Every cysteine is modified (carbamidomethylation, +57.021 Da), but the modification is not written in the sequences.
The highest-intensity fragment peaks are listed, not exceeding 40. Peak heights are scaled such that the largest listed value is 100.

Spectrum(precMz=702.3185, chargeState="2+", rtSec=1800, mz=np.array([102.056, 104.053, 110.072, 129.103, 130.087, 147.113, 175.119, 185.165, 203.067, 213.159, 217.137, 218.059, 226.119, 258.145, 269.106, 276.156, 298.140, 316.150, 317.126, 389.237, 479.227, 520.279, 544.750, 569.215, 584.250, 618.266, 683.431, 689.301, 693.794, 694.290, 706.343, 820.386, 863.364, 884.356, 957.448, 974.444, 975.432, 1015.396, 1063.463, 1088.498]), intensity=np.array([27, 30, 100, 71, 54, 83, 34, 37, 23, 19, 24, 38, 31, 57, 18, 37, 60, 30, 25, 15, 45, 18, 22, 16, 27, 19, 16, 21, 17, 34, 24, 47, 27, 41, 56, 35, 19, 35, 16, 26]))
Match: DSLMHNGEMLEK
Assignment confidence: very strong, 99%
Modified residues: none
Chemical formula: C57H94N16O21S2
Calculated mass: 1402.6221 Da
Explained intensity: 69%
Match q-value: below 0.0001
Neutral mass: 1402.622 Da
Marked peaks: 110.07 -> immonium H; 147.11 -> y1; 129.10 -> y1-H2O; 298.14 -> b3-H2O; 258.15 -> y2-H2O; 957.45 -> y8; 130.09 -> y1-NH3; 820.39 -> y7; 479.23 -> y8²⁺; 884.36 -> b8; 276.16 -> y2; 1015.40 -> b9; 104.05 -> immonium M; 316.15 -> b3; 102.06 -> immonium E; 584.25 -> b5; 1088.50 -> y9; 706.34 -> y6; 203.07 -> b2; 544.75 -> y9²⁺; 520.28 -> y4; 269.11 -> int MH; 389.24 -> y3

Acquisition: Proteolytic enzyme: trypsin. These are HCD spectra.